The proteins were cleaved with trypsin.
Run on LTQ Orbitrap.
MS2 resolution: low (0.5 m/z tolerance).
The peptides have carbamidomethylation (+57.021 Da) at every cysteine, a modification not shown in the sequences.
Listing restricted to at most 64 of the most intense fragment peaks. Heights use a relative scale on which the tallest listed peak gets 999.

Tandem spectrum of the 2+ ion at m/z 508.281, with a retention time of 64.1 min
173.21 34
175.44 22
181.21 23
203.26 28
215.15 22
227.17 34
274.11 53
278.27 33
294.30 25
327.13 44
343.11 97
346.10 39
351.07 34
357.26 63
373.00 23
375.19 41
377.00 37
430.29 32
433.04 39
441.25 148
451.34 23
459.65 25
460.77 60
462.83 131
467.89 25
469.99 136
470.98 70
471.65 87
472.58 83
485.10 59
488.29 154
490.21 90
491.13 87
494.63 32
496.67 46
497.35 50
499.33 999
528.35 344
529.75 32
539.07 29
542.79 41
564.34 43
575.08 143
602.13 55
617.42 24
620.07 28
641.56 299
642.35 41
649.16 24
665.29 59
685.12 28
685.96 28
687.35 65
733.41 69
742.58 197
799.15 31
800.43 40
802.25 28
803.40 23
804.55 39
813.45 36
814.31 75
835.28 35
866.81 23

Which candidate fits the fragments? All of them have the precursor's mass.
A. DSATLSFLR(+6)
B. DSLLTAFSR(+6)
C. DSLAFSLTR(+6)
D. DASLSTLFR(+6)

A = DSATLSFLR(+6). Matched b and y fragment ions: 13 for A, 6 for B, 5 for C and 7 for D.

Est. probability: 0.99
What each peak is: p-H2O++ at 499.33; y4 at 528.35; y5 at 641.56; y6 at 742.58; b5 at 488.29; y3 at 441.25; b6 at 575.08; b4-H2O at 357.26; b3 at 274.11; b4 at 375.19; y7 at 813.45; y2 at 294.30; y1 at 181.21